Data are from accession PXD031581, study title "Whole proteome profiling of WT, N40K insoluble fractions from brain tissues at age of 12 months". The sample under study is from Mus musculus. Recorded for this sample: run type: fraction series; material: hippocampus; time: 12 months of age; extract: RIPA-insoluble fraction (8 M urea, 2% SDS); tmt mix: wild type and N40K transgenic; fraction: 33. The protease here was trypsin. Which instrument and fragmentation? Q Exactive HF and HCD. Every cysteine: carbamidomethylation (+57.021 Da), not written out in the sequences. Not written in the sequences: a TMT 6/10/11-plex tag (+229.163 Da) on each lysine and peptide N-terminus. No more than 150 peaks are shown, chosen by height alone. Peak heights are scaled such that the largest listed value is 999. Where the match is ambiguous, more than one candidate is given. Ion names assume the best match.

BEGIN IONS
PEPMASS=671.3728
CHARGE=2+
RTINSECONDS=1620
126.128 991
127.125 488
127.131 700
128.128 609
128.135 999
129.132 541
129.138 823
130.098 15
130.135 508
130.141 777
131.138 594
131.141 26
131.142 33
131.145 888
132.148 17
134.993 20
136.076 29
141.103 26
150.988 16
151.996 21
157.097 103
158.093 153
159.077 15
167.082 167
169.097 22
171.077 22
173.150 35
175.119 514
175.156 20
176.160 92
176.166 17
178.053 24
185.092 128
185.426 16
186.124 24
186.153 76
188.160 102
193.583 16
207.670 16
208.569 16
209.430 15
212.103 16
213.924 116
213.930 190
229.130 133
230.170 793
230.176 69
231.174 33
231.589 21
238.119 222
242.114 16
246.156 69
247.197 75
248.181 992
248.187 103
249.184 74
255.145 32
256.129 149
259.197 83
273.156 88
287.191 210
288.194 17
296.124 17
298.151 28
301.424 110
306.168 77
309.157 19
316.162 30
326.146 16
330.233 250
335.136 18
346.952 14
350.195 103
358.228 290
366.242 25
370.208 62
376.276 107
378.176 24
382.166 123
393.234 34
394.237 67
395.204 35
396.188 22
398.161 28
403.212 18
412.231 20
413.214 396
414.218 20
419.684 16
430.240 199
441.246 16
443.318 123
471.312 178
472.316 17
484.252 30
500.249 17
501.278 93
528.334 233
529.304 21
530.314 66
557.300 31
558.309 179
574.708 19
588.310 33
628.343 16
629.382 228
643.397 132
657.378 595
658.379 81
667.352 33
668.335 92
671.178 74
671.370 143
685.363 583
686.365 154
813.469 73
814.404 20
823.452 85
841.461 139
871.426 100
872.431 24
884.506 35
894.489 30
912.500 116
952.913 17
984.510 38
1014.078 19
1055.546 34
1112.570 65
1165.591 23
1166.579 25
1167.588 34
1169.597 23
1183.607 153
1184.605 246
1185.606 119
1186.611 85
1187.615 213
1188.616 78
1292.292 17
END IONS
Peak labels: y1 at 175.119; y2 at 246.156; y4 at 430.240; y5 at 501.278; y6 at 588.310; y7 at 685.363; y8 at 814.404; y9 at 871.426; y10 at 984.510; y11 at 1055.546; b1 at 287.191; b2 at 358.228; b3 at 471.312; b4 at 528.334; b5 at 657.378; b7 at 841.461; b8 at 912.500; y1-NH3 at 158.093; y2-NH3 at 229.130; y3-NH3 at 316.162; y4-H2O at 412.231; y4-NH3 at 413.214; y5-NH3 at 484.252; y7-H2O at 667.352; y7-NH3 at 668.335; b7-H2O at 823.452; b8-H2O at 894.489; a1 at 259.197; a2 at 330.233; a3 at 443.318; a5 at 629.382; a7 at 813.469; a8 at 884.506; precursor++ at 671.370; int. AP-CO at 141.103; int. PS-CO at 157.097; int. SA at 159.077; int. PS-H2O at 167.082; int. AP at 169.097; int. PS at 185.092; int. PSA-H2O at 238.119; int. PSA at 256.129; intact tag at 230.170; reporter ion at 126.128; reporter ion at 127.125; reporter ion at 127.131; reporter ion at 128.128; reporter ion at 128.135; reporter ion at 129.132; reporter ion at 129.138; reporter ion at 130.135; reporter ion at 130.141; reporter ion at 131.138; reporter ion at 131.141; reporter ion at 131.142; reporter ion at 131.145; reporter ion 13C at 132.148; intact tag 13C at 231.174; b1 13C at 288.194; y4-NH3 13C at 414.218; b3 13C at 472.316; b5 13C at 658.379; y7 13C at 686.365; y9 13C at 872.431
Putative peptide: GALGEPSAPSAR
Estimated confidence: 99%
Mods: only the fixed ones | Matched intensity: 75% | Bond coverage: 10 of 11 | From protein: Centriole, cilia and spindle-associated protein (Ccsap, Q8QZT2) | Protein positions: 70-81 | Protein's organism: Mus musculus | Observed mass: 1340.731 Da | Order taken from the database: P9-S10